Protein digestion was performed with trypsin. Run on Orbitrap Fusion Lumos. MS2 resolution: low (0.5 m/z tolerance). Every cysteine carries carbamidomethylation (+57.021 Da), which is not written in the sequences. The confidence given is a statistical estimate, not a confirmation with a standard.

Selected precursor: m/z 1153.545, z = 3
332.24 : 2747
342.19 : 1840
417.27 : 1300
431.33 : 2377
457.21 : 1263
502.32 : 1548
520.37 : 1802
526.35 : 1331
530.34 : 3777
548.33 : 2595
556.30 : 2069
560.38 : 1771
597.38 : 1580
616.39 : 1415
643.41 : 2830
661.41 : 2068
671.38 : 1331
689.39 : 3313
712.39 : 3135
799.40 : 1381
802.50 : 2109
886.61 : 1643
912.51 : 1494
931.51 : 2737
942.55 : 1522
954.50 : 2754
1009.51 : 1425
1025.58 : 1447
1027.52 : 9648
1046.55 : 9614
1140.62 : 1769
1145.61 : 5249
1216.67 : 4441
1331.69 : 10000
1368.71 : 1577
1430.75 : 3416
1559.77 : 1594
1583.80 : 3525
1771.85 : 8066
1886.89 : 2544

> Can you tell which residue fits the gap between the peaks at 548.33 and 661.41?
The gap equals 113.08 and corresponds to leucine or isoleucine (L/I), which has a residue mass of 113.08.

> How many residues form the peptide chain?
Its length is 33 residues.

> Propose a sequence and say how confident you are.
FGETIIPAIDEADSLDPDEVDAVDEIEEVGGAK
ID confidence: 99%
Competing matches: -

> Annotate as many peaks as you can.
332.24 y4, 417.27 b4-H2O, 431.33 y5, 520.37 a5, 530.34 b5-H2O, 548.33 b5, 560.38 y6, 643.41 b6-H2O, 661.41 b6, 671.38 y7-H2O, 689.39 y7, 802.50 y8, 886.61 y17^2+, 931.51 y9, 942.55 b9, 1046.55 y10, 1145.61 y11, 1216.67 y12, 1331.69 y13, 1430.75 y14, 1559.77 y15, 1583.80 b30-H2O^2+, 1771.85 y17, 1886.89 y18

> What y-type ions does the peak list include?
y4, y5, y6, y7, y8, y9, y10, y11, y12, y13, y14, y15, y17 and y18.

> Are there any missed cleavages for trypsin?
None present.